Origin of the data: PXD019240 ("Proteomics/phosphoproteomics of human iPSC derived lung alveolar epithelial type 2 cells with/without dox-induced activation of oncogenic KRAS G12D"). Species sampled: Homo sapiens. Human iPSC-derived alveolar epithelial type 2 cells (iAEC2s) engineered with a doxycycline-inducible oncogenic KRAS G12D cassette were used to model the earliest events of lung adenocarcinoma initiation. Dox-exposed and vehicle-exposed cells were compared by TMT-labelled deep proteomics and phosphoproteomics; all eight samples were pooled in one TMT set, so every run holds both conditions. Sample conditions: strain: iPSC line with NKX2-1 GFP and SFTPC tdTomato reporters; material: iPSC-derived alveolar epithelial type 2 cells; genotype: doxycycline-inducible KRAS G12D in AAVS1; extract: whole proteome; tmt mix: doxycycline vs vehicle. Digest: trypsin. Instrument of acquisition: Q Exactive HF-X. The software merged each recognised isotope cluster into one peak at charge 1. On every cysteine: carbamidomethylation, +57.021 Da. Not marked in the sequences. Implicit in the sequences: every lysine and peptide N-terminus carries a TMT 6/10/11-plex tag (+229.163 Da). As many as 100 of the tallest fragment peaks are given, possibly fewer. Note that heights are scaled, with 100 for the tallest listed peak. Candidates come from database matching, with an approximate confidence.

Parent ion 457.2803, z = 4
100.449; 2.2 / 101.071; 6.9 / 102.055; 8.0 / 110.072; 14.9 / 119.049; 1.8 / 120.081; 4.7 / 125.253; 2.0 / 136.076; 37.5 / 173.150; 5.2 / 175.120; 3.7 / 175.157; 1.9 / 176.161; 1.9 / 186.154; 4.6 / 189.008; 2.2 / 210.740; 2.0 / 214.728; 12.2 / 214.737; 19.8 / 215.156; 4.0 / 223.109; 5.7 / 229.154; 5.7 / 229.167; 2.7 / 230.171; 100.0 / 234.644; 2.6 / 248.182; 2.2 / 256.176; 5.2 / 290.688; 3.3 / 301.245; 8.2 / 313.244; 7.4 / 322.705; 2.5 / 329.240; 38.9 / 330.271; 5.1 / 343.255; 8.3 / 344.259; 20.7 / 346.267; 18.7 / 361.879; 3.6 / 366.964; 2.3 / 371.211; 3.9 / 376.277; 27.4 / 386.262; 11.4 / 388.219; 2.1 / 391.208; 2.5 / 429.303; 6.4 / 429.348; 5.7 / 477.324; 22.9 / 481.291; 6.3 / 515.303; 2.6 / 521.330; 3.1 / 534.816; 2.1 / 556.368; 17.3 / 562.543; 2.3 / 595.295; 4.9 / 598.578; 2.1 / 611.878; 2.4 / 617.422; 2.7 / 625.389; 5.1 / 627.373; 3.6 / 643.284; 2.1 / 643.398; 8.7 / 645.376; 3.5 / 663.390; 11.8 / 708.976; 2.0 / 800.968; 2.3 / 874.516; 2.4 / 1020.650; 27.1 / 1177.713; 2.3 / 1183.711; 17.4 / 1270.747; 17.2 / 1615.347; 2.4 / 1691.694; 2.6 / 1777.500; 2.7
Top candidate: VQVSYKGETK - 0.99
Modifications: only the fixed ones | Elemental formula: C74[13C]12H143N16[15N]3O23 | Calculated monoisotopic mass: 1825.0918 Da | Error: +0.2 ppm | Bond coverage: 7 of 9 | Protein: Heat shock 70 kDa protein 1A (HSPA1A, P0DMV8) | Residues: 103-112 | Measured neutral mass: 1825.092 Da | Stretches of unproven order: Q2-V3, G7-E8
Peak annotations:
230.17: intact tag
329.24: b1+
136.08: Y immonium
376.28: y1+
1020.65: y5+
477.32: y2+
1183.71: y6+
556.37: b3+
1270.75: y7+
663.39: y4+
643.40: b4+
301.25: a1+
102.06: E immonium
101.07: Q immonium
429.30: a2+
625.39: b4-H2O+
645.38: y4-H2O+
521.33: internal YK